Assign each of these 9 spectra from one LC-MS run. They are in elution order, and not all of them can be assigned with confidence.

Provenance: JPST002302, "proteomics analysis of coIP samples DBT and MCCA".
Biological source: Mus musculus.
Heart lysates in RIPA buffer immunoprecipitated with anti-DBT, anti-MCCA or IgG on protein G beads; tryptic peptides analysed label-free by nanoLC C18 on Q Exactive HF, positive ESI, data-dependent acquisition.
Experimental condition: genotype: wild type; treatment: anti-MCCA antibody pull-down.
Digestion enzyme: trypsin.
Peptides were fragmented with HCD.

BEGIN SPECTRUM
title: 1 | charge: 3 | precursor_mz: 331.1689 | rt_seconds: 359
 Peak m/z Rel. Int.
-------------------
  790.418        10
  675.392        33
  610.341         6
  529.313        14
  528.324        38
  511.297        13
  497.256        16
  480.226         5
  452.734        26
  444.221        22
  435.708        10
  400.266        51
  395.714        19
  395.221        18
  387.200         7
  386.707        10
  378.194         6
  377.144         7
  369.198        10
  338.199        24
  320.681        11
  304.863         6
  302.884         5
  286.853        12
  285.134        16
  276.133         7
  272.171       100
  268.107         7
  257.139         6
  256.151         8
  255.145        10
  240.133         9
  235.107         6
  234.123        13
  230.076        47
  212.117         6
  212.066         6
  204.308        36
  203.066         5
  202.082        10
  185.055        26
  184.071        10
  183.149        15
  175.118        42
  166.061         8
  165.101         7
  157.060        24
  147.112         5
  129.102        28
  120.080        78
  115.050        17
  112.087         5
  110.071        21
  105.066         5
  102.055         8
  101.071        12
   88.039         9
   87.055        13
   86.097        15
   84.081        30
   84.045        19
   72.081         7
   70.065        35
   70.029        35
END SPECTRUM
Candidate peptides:
1. SNN[Deamidated]FQKPR (prob. 0.95)
Molecular formula: C42H66N14O14
Fragment assignments: 70.07 Imm-P, 84.05 Imm-Q-NH3, 84.08 Imm-K-NH3, 87.06 Imm-N, 101.07 Imm-Q, 112.09 Imm-R-NH3, 120.08 Imm-F, 175.12 y1, 184.07 b2-H2O, 185.06 b2-NH3, 202.08 b2, 230.08 int(NN[Deamidated]), 255.15 y2-NH3, 256.15 y4-NH3++, 272.17 y2, 276.13 int(FQ), 338.20 y5++, 377.14 int(NN[Deamidated]F), 387.20 y6-NH3++, 395.71 y6++, 400.27 y3, 444.22 y7-NH3++, 452.73 y7++, 511.30 y4-NH3, 528.32 y4, 675.39 y5, 790.42 y6

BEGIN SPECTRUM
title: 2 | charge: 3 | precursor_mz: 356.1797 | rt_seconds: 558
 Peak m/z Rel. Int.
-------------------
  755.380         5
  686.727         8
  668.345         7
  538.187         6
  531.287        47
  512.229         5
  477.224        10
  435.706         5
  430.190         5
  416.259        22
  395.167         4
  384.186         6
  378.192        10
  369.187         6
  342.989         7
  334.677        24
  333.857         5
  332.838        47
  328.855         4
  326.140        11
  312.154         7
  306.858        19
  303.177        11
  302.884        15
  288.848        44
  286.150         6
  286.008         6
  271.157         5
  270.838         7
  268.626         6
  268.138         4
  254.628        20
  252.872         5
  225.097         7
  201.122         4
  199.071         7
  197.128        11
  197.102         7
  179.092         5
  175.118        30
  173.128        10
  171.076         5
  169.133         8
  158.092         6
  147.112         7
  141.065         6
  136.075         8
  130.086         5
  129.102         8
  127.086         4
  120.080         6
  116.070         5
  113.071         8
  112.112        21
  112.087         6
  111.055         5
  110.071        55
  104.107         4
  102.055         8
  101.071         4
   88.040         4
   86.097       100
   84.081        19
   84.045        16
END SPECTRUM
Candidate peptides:
1. [Delta:H(2)C(2)]-LGDSHDLQR (prob. 0.60)
Fragment assignments: 84.05 Imm-Q-NH3, 86.10 Imm-L/I, 88.04 Imm-D, 101.07 Imm-Q, 110.07 Imm-H, 112.09 Imm-R-NH3, 112.11 a1, 158.09 y1-NH3, 169.13 a2, 175.12 y1, 197.10 int(SH-CO), 197.13 b2, 225.10 int(SH), 268.63 b5++, 286.15 y2-NH3, 303.18 y2, 312.15 b3, 326.14 b6++, 334.68 y5++, 369.19 y6-H2O++, 378.19 y6++, 416.26 y3, 435.71 y7++, 531.29 y4, 668.35 y5, 755.38 y6

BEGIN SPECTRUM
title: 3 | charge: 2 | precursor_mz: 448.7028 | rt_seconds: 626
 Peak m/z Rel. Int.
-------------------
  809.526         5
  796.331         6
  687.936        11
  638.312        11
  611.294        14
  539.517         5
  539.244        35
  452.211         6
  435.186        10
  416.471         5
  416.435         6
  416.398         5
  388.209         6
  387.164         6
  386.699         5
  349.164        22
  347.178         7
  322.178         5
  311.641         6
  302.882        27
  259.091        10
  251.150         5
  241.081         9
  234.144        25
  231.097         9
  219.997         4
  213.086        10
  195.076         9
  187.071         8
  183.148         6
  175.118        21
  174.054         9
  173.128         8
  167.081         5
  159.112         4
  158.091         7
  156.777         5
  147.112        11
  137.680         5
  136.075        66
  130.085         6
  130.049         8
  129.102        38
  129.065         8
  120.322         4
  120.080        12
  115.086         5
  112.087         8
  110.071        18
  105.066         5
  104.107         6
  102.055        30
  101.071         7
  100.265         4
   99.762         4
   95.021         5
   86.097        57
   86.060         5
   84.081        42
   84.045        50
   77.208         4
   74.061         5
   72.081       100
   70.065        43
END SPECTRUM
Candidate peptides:
1. EEVSW[Dioxidation]SK (prob. 0.90)
Molecular formula: C38H57N9O16
Fragment assignments: 72.08 Imm-V, 84.05 Imm-E-H2O, 84.08 Imm-K-NH3, 102.06 a1, 129.10 y1-H2O, 130.09 y1-NH3, 147.11 y1, 231.10 a2, 234.14 y2, 241.08 b2-H2O, 259.09 b2, 435.19 y3-NH3, 452.21 y3, 539.24 y4, 638.31 y5

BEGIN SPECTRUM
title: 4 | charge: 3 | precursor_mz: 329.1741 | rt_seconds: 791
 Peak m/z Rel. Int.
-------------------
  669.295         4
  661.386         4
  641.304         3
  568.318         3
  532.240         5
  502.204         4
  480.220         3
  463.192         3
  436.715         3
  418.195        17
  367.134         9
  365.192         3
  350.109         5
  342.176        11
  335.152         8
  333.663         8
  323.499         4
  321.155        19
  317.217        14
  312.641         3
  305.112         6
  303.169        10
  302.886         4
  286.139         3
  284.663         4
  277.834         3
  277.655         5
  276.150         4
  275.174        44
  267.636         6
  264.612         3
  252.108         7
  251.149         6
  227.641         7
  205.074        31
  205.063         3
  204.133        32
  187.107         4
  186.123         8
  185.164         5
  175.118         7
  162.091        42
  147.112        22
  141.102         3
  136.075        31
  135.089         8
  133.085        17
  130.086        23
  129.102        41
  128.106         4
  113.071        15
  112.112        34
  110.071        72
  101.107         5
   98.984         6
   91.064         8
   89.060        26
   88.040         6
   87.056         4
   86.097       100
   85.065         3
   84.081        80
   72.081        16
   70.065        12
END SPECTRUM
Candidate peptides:
1. [Delta:H(2)C(2)]-LYDNHLGK (prob. 0.90)
Fragment assignments: 84.08 Imm-K-NH3, 86.10 Imm-L/I, 87.06 Imm-N, 88.04 Imm-D, 101.11 Imm-K, 110.07 Imm-H, 112.11 a1, 129.10 y1-H2O, 130.09 y1-NH3, 136.08 Imm-Y, 147.11 y1, 186.12 y2-H2O, 187.11 y2-NH3, 204.13 y2, 227.64 y4++, 251.15 int(HL), 252.11 int(NH), 275.17 a2, 276.15 y5-NH3++, 284.66 y5++, 303.17 b2, 317.22 y3, 323.50 p-NH3+++, 333.66 y6-NH3++, 335.15 b5++, 342.18 y6++, 365.19 int(NHL), 367.13 int(DNH), 418.20 b3, 480.22 int(DNHL), 532.24 b4, 568.32 y5, 641.30 a5, 669.30 b5

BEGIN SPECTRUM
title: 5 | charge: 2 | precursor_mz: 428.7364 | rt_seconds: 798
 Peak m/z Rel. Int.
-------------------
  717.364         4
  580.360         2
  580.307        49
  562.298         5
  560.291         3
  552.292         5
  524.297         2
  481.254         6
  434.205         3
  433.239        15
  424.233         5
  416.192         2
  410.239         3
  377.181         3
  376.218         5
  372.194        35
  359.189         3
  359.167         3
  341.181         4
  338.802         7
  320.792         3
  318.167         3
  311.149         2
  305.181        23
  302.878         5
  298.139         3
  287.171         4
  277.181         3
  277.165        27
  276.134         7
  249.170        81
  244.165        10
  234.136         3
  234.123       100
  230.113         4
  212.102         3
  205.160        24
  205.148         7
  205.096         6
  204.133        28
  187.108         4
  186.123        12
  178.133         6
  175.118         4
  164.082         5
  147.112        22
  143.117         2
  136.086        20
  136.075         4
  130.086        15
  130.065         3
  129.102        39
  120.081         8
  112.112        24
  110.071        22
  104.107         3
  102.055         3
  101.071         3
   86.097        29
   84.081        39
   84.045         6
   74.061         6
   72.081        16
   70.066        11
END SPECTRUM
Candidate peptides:
1. [Delta:H(2)C(2)]-IHFGATGK (prob. 0.90)
Fragment assignments: 74.06 Imm-T, 84.08 Imm-K-NH3, 86.10 Imm-L/I, 110.07 Imm-H, 112.11 a1, 120.08 Imm-F, 129.10 y1-H2O, 130.09 y1-NH3, 147.11 y1, 186.12 y2-H2O, 187.11 y2-NH3, 204.13 y2, 205.10 int(FG), 212.10 int(GAT-H2O), 230.11 int(GAT), 249.17 a2, 276.13 int(FGA), 277.17 b2, 287.17 y3-H2O, 305.18 y3, 318.17 b6-H2O++, 359.19 y7++, 376.22 y4, 377.18 int(FGAT), 424.23 b3, 433.24 y5, 481.25 b4, 524.30 a5, 552.29 b5, 562.30 y6-H2O, 580.31 y6, 717.36 y7

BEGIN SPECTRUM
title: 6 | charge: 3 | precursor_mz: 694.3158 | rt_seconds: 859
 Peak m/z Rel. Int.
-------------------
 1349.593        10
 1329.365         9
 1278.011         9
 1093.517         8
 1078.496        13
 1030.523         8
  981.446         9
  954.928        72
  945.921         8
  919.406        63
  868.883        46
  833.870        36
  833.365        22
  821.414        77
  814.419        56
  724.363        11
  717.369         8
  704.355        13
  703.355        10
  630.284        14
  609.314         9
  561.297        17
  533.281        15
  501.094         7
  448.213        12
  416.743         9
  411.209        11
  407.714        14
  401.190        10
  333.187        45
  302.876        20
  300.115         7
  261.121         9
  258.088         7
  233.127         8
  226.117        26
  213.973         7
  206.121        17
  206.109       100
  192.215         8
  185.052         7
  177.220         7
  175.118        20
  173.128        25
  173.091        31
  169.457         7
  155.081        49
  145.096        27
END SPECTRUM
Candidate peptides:
1. ATATAC[Carbamidomethyl]RPC[Propionamide]PC[Carbamidomethyl]PYIDASR (prob. 0.75)
Fragment assignments: 145.10 a2, 155.08 b2-H2O, 173.09 b2, 175.12 y1, 226.12 b3-H2O, 233.13 int(PY-CO), 258.09 int(PC[Carbamidomethyl]), 261.12 int(PY), 333.19 y3, 411.21 y7++, 448.21 y4, 561.30 y5, 724.36 y6, 821.41 y7, 833.37 y13++, 833.87 y13++ isotope, 868.88 y14++, 919.41 y15++, 945.92 y16-H2O++, 954.93 y16++, 981.45 y8, 1078.50 y9, 1349.59 y11

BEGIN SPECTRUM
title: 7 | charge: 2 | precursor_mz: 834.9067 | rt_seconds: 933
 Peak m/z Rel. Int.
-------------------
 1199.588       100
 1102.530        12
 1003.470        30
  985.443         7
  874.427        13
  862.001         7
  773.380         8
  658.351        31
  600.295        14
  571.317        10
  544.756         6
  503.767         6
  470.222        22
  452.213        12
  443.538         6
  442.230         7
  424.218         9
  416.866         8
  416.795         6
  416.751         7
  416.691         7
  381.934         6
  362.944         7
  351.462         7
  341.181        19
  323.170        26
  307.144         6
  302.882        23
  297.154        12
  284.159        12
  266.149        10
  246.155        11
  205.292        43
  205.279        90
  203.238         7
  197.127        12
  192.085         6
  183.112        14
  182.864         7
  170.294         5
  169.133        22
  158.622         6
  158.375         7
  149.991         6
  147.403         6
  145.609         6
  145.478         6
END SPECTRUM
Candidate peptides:
1. [Delta:H(2)C(2)]-VGTGEPVETDSPVEAR (prob. 0.85)
Fragment assignments: 169.13 int(PV-CO), 183.11 b2, 197.13 int(PV), 246.16 y2, 266.15 b3-H2O, 284.16 b3, 323.17 b4-H2O, 341.18 b4, 442.23 a5, 452.21 b5-H2O, 470.22 b5, 571.32 y5, 600.30 y11++, 658.35 y6, 773.38 y7, 874.43 y8, 985.44 y9-H2O, 1003.47 y9, 1102.53 y10, 1199.59 y11

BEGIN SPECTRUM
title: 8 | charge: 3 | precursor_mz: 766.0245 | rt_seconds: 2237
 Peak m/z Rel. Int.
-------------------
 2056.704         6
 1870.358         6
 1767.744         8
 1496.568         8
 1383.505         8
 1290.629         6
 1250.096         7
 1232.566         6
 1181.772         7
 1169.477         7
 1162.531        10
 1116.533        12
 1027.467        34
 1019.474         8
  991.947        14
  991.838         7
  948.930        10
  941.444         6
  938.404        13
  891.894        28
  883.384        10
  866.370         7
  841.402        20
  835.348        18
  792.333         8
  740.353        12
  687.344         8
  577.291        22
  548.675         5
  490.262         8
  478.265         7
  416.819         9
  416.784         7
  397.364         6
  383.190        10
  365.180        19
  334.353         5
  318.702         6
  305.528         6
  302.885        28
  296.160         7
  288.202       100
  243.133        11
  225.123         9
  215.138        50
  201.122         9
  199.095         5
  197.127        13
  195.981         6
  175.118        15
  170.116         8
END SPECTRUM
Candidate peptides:
1. EIASLLSAEEDFQTYSSDLR with a sodium ion in place of a proton (+21.982 Da) (unlocalised) (prob. 0.90)
Fragment assignments: 175.12 y1, 201.12 int(SL), 215.14 a2, 225.12 b2-H2O, 243.13 b2, 288.20 y2, 296.16 b3-H2O, 383.19 b4-H2O, 490.26 y4, 577.29 y5, 740.35 y6, 835.35 y14++, 841.40 y7, 883.38 y15-NH3++, 891.89 y15++, 991.95 y17++, 1027.47 y18++, 1116.53 y9

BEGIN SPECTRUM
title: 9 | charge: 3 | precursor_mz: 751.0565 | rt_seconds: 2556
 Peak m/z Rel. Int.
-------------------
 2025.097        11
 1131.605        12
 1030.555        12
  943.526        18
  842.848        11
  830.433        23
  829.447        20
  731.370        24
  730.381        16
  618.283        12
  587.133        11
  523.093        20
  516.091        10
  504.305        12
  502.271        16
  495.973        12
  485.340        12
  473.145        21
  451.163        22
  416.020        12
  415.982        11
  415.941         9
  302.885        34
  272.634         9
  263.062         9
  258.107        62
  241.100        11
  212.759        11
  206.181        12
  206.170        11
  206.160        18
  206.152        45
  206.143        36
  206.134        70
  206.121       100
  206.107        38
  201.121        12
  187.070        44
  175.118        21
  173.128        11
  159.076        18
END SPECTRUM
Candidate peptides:
1. DAAIIDVTSSFTSLVLDNVN[Deamidated]R (prob. 0.30)
2. DAAIIDVTSSFTSLVLDN[Deamidated]VNR (prob. 0.25)
Too few site-determining ions to place the modification firmly.
Fragment assignments for the first candidate: 159.08 a2, 175.12 y1, 187.07 b2, 258.11 b3, 618.28 y5, 731.37 y6, 830.43 y7, 943.53 y8, 1030.56 y9, 1131.61 y10